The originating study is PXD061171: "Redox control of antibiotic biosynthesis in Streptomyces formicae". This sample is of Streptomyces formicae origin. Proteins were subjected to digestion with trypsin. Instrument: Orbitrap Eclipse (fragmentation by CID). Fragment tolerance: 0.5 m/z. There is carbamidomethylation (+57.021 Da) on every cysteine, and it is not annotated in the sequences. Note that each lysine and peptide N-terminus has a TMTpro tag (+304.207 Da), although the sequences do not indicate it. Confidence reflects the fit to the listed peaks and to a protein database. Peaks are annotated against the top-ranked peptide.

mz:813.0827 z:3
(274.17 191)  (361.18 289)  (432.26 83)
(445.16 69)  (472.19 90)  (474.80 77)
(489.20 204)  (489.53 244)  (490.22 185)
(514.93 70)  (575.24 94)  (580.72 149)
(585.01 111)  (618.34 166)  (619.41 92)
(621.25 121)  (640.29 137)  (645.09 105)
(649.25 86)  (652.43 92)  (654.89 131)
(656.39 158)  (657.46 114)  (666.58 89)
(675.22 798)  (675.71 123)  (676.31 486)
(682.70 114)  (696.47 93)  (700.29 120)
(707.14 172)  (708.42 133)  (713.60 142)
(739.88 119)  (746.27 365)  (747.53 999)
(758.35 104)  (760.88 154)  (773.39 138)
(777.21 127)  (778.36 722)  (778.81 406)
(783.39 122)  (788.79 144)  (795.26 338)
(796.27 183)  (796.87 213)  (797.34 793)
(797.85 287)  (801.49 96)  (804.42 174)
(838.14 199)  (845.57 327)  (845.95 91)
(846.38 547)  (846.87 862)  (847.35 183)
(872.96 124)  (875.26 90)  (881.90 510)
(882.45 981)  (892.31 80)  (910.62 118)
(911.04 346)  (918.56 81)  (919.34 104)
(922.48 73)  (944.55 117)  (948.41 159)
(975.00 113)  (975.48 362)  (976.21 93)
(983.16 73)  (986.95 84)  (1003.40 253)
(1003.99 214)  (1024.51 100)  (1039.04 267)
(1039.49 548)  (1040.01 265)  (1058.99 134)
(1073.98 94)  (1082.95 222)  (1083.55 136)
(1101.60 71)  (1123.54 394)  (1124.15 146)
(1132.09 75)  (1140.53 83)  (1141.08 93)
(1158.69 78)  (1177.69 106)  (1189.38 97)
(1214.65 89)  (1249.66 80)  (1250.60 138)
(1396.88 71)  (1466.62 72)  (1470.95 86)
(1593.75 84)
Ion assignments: 274.17 (y2+), 361.18 (y3+), 432.26 (y4+), 489.20 (y5+), 618.34 (y6+), 675.22 (y7+), 746.27 (y8+), 845.57 (y9+), 944.55 (y10+), 948.41 (b6+), 474.80 (b6++), 1249.66 (b9+), 682.70 (b10++), 747.53 (b11++), 797.34 (b12++), 846.87 (b13++), 882.45 (b14++), 910.62 (b15++), 975.48 (b16++), 1003.40 (b17++), 1039.49 (b18++), 1132.09 (b20++), 872.96 (b14-H2O++)
Match: NTVTDLTEADEVVAGEGASVR
Probability: 90%
Modifications: only the fixed ones; Molecular formula: C95[13C]7H170N26[15N]2O40; Calculated monoisotopic mass: 2436.2305 Da; Error: -1.7 ppm; Backbone bonds with an ion: 13 of 20; Protein match: Alpha-mannosidase (KY5_7387, A0A291QLT5); Location: 720-740; Residues the ladder does not order: N1-L6, T7-A9